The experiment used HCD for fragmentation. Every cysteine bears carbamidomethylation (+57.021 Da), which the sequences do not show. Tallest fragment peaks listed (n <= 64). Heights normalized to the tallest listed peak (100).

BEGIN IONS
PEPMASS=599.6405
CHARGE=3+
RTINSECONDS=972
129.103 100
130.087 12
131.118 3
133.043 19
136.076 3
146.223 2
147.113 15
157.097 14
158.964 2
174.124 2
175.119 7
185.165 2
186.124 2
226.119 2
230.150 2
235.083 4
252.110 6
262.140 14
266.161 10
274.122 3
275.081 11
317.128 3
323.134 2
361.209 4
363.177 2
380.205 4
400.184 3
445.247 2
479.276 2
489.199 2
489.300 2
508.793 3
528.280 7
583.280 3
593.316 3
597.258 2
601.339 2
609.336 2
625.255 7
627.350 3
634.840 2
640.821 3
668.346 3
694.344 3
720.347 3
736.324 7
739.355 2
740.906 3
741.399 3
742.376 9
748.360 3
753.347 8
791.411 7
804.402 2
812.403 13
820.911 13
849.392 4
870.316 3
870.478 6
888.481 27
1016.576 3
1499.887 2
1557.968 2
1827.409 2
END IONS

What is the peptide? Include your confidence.
[+43.0058]-ICNVNHKPSNTKVDK
Confidence in the match: 99%

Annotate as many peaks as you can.
147.113 [y1+ +K], 262.140 [y2+ +D], 361.209 [y3+ +V], 489.300 [y4+ +K], 888.481 [y8+], 1016.576 [y9+ +K], 508.793 [y9++], 740.906 [y13++], 820.911 [y14++ +C], 157.097 [b1+ +[+43.0058]-I], 317.128 [b2+ +C], 130.087 [y1-NH3+], 812.403 [y14-NH3++], 129.103 [a1+], 230.150 [int. TK], 252.110 [int. NH], 266.161 [int. HK], 275.081 [int. CN], 380.205 [int. NHK], 400.184 [int. PSNT], 479.276 [int. VNHK], 528.280 [int. PSNTK], 627.350 [int. PSNTKV], 133.043 [Imm-C(cam)]